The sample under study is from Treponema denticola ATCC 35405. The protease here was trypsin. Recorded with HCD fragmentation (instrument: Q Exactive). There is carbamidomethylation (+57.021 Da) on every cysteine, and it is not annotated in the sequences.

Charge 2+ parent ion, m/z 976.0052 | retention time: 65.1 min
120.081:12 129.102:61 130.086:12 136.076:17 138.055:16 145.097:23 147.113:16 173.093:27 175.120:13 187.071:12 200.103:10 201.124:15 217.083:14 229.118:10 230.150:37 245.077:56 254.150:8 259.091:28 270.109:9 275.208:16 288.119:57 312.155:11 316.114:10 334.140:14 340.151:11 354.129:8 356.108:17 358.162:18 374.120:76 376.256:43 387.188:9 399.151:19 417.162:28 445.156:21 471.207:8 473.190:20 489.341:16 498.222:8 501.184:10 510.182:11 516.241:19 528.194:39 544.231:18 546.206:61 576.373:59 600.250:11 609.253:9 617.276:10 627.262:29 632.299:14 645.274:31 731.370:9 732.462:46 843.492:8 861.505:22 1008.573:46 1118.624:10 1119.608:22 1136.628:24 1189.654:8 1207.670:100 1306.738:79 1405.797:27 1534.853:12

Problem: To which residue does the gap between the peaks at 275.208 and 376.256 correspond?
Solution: They sit 101.048 apart, and that matches threonine (T) (residue mass 101.048).

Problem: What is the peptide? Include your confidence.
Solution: {"TADEEVVAQFEGVSITKK": 0.99}

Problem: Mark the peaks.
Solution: y11 1207.670, y12 1306.738, DEE internal 374.120, y1-H2O 129.102, b5 546.206, y5 576.373, b3 288.119, DE internal 245.077, y9 1008.573, y7 732.462, y3 376.256, b5-H2O 528.194, TK internal 230.150, b6 645.274, b6-H2O 627.262, EE internal 259.091, b4 417.162, b2 173.093, y13 1405.797, y10 1136.628, a2 145.097, y8 861.505, y10-NH3 1119.608, ADEE internal 445.156, DEEV internal 473.190, b4-H2O 399.151, EEV internal 358.162, DEE-H2O internal 356.108, y1 147.113, y2 275.208, y4 489.341, SI internal 201.124, DE-CO internal 217.083, FEG internal 334.140, immonium F 120.081, AD internal 187.071, y14 1534.853, y1-NH3 130.086, EEV-H2O internal 340.151, a6 617.276, y10-H2O 1118.624, EV internal 229.118, ADE internal 316.114, AQ internal 200.103, b3-H2O 270.109, y8-H2O 843.492, y11-H2O 1189.654

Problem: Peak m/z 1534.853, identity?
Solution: Ion y14 is the peak at m/z 1534.853: the last 14 residues (EVVAQFEGVSITKK), charge 1+.

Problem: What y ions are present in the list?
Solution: y1, y2, y3, y4, y5, y7, y8, y9, y10, y11, y12, y13 and y14.

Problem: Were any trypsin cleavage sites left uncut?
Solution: 1 skipped, after K17.

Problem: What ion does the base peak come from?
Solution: The signal at m/z 1207.670 is annotated y11: the last 11 residues (AQFEGVSITKK), charge 1+.